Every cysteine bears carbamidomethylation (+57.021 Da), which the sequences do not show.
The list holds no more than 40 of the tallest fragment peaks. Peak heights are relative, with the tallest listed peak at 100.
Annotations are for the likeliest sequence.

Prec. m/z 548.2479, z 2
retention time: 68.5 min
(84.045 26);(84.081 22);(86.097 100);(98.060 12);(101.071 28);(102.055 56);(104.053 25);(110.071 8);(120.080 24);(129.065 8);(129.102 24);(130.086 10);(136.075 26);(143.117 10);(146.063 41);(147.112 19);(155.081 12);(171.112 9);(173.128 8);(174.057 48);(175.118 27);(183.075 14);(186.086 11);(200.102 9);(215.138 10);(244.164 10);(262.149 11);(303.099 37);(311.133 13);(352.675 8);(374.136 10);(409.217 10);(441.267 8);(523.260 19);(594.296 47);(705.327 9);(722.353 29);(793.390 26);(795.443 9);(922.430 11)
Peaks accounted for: 84.045 -> immonium E-H2O, 101.071 -> immonium Q, 102.055 -> immonium E, 104.053 -> immonium M, 120.080 -> immonium F, 146.063 -> a(1), 174.057 -> b(1), 175.118 -> y(1), 186.086 -> int AN, 200.102 -> int AQ, 262.149 -> y(2), 303.099 -> b(2), 352.675 -> y(6)-H2O 2+, 374.136 -> b(3), 409.217 -> y(3), 523.260 -> y(4), 594.296 -> y(5), 705.327 -> y(6)-NH3, 722.353 -> y(6), 793.390 -> y(7), 922.430 -> y(8)
Peptide: (+42.01)-MEAQANFSR [very high, 99%]
Theoretical neutral mass: 1094.4815 Da; Error: -0.2 ppm; Bonds covered: 8 of 8; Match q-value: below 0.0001; Protein match: mitogen-activated protein kinase (mapk13, A0A671W2E9); Protein positions: 1-9; Organism: Sparus aurata; Measured neutral mass: 1094.481 Da

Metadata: Sample: Sparus aurata. Sample conditions: material: skin mucus; treatment: hypoxia. The proteins underwent trypsin digestion. Acquisition was done on Q Exactive.